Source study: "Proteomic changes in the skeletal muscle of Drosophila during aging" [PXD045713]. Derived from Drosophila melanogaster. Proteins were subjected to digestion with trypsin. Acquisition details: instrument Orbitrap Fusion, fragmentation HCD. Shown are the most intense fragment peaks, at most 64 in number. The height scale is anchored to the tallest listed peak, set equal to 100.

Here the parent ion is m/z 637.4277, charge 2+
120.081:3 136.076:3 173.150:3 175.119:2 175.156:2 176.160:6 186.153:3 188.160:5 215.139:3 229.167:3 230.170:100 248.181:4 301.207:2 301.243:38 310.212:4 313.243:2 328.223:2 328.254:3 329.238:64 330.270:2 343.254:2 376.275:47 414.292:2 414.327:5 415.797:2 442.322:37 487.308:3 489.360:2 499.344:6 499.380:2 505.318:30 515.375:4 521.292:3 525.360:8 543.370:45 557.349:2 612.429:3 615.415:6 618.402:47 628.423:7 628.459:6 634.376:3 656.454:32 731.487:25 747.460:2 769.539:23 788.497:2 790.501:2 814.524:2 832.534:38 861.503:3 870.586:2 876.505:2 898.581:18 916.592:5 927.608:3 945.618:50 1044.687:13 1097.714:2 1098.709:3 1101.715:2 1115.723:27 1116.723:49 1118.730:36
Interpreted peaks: y1+ +K(tmt) = 376.275, y2+ +E = 505.318, y3+ +L = 618.402, y4+ +I = 731.487, y5+ +T = 832.534, y6+ +L = 945.618, b1+ +(tmt)-V = 329.238, b2+ +L = 442.322, b3+ +T = 543.370, b4+ +I = 656.454, b5+ +L = 769.539, b6+ +E = 898.581, y2-H2O+ = 487.308, y5-H2O+ = 814.524, y6-H2O+ = 927.608, b3-H2O+ = 525.360, a1+ = 301.243, a2+ = 414.327, a3+ = 515.375, a4+ = 628.459, a6+ = 870.586, precursor-H2O++ = 628.423, int. LT = 215.139, int. LTI-H2O = 310.212, int. LTI = 328.223, intact tag = 230.170
Possible identities:
- (tmt)-VLTILEK(tmt), probability 0.99
Chemical formula: C54[13C]8H110N10[15N]2O15 | Calculated monoisotopic mass: 1272.8423 Da | Matched intensity: 74% | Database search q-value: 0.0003 | Source protein: AT01932p (snz, Q8T4E8) | Location: 618-624 | Taxon: Drosophila melanogaster | Precursor neutral mass: 1272.841 Da | Stretches of unproven order: none